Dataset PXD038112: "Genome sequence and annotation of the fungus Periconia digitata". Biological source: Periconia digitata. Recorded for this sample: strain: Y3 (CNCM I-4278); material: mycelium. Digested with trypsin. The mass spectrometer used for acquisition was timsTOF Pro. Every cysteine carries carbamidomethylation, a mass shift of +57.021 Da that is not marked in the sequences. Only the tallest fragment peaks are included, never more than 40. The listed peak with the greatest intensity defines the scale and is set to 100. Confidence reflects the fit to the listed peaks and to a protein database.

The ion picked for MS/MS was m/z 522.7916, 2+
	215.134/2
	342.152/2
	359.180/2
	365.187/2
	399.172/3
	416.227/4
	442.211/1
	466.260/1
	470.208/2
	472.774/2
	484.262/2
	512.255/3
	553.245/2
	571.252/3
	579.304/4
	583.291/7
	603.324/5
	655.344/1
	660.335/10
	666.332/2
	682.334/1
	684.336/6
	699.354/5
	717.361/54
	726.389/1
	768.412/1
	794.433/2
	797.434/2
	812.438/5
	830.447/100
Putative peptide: TILGGHFATK
ID confidence: firm
Runners-up: n/a
Mods: none | Theoretical neutral mass: 1043.5764 Da | Mass error: -7.4 ppm | Bonds covered: 7 of 9 | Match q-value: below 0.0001 | Source protein: Uncharacterized protein (PDIGIT_LOCUS2142, A0A9W4U655) | Location: 853-862 | Measured neutral mass: 1043.569 Da
Peak identities:
	215.134/2 b2
	342.152/2 internal-GHF
	359.180/2 y7^2+
	365.187/2 none
	399.172/3 internal-GGHF
	416.227/4 none
	442.211/1 none
	466.260/1 y4
	470.208/2 none
	472.774/2 none
	484.262/2 none
	512.255/3 none
	553.245/2 none
	571.252/3 none
	579.304/4 none
	583.291/7 none
	603.324/5 y5
	655.344/1 none
	660.335/10 y6
	666.332/2 none
	682.334/1 none
	684.336/6 none
	699.354/5 y7-H2O
	717.361/54 y7
	726.389/1 b7
	768.412/1 none
	794.433/2 none
	797.434/2 b8
	812.438/5 y8-H2O
	830.447/100 y8